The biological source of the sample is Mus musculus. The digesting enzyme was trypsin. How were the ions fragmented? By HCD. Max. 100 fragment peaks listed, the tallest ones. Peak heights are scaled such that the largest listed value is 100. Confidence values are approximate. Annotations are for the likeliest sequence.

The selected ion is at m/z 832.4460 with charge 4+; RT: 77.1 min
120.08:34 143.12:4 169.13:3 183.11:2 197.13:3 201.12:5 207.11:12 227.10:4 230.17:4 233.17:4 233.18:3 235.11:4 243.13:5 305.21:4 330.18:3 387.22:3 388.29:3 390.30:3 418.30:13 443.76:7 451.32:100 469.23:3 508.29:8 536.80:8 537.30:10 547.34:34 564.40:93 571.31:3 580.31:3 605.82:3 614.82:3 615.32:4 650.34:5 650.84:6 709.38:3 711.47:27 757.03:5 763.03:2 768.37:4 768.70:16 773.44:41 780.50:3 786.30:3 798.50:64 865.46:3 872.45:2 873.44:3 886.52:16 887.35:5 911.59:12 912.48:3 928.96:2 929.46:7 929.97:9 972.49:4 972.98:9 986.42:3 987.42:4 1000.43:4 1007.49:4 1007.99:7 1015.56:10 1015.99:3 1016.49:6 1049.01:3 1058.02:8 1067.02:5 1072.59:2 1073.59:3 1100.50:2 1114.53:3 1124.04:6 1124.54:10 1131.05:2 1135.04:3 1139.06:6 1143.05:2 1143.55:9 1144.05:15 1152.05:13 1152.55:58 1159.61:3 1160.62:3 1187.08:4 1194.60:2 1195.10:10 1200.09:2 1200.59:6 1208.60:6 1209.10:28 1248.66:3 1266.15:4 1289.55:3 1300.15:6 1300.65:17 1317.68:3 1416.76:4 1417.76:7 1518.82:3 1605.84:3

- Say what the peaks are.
  y1	451.32
y2	564.40
y3	711.47
y4	798.50
y5	911.59
b1	418.30
b2	547.34
b4	773.44
b5	886.52
b6	1015.56
b7	1072.59
b8	1159.61
b10	1317.68
b11	1416.76
b15^2	928.96
b17^2	1015.99
b20^2	1152.05
b21^2	1208.60
y4-H2O	780.50
b19-H2O^2	1114.53
b20-H2O^2	1143.05
b20-NH3^2	1143.55
b21-NH3^2	1200.09
b23-NH3^2	1300.15
a1	390.30
internal-VT-H2O	183.11
internal-VT	201.12
internal-SF-CO	207.11
internal-EP	227.10
internal-SF	235.11
internal-EL	243.13
internal-EPEL	469.23
imm. F	120.08
intact tag	305.21
b7 M+1	1073.59
b20-NH3^2 M+1	1144.05
b8 M+1	1160.62
b21-NH3^2 M+1	1200.59
b23-NH3^2 M+1	1300.65
b11 M+1	1417.76

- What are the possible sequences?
  [TMTpro]-IEPELEGSSAVTSHDSSTNGLISFIK[TMTpro] (confidence 99%)